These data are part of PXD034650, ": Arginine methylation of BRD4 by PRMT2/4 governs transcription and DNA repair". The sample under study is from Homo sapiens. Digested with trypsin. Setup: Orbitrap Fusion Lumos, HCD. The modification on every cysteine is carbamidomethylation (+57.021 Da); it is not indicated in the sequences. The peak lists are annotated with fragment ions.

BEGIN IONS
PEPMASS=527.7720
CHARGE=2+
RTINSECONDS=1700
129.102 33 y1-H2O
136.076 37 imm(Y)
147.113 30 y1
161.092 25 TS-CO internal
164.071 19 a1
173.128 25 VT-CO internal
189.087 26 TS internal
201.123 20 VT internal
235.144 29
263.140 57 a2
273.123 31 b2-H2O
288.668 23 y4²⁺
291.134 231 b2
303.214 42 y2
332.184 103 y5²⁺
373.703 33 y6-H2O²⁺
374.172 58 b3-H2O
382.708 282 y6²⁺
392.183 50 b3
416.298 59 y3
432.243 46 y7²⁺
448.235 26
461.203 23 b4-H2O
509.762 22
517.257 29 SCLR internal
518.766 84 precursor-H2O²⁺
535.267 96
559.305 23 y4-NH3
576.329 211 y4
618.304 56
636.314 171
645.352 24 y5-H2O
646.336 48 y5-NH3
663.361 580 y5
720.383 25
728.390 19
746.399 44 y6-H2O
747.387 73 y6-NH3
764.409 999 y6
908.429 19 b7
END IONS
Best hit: [Formyl]-YVTSCLRK - 85%
Formula: C45H75N13O14S; Calculated monoisotopic mass: 1053.5277 Da; Matched intensity: 88%; Backbone bonds with an ion: 7 of 7; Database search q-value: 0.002; Species: Homo sapiens; Stretches of unproven order: none